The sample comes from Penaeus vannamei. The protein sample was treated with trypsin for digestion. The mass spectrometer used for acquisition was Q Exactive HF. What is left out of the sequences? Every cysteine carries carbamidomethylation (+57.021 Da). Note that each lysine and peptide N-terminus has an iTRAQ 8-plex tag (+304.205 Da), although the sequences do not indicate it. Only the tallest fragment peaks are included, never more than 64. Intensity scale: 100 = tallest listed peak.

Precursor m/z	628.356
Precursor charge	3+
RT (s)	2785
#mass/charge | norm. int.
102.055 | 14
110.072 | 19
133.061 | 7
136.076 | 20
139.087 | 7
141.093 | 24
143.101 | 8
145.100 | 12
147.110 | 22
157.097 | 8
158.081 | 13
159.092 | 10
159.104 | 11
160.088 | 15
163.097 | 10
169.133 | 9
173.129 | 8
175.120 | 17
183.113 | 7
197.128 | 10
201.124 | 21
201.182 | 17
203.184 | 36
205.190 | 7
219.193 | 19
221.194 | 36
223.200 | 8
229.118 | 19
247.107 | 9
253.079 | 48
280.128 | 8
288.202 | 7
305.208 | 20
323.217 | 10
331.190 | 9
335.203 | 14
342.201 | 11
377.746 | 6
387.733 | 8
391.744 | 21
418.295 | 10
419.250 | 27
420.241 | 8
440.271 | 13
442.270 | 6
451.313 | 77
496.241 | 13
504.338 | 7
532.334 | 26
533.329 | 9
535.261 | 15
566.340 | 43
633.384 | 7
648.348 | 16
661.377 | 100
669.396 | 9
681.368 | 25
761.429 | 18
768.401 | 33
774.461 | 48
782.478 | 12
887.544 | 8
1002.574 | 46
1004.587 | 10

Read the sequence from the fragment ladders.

The precursor ion at m/z 628.356 carries charge 3+, so its neutral mass is 1882.046 Da.

In the y series, reading runs from the C-terminus and begins at water plus a proton (19.018):
y1 451.313: +432.295 = K(+304.21)
y2 566.340: +115.027 = a mass that would fit D
y3 681.368: +115.028 = D
y4 768.401: +87.033 = S
Last y -> MH+ (whole peptide): 1114.65 = residues left unassigned

b ladder, read from the N-terminal end, beginning with a proton (1.007):
b1 419.250: +418.243 = N with the terminal +304.21
b2 532.334: +113.084 = L/I
b3 661.377: +129.043 = E
b4 774.461: +113.084 = L/I
b5 887.544: +113.083 = L/I
b6 1002.574: +115.030 = D

Between the cleavages of b 1002.574 and y 768.401, by the precursor mass: 113.09 = L/I

Together the steps give NLELLDLSD[gap 115.027]K, with each open stretch written as its mass. Mass does not tell L from I, so L stands for either.

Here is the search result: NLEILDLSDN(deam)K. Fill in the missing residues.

- N(deam): calculated 115.027, observed 115.027
The peptide's calculated mass is 1882.051 Da.

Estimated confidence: confident
Assignments: 102.055 imm E, 305.208 tag ion, 342.201 int ILD, 419.250 b(1), 451.313 y(1), 504.338 a(2), 532.334 b(2), 566.340 y(2), 633.384 a(3), 661.377 b(3), 681.368 y(3), 768.401 y(4), 774.461 b(4), 887.544 b(5), 1002.574 b(6)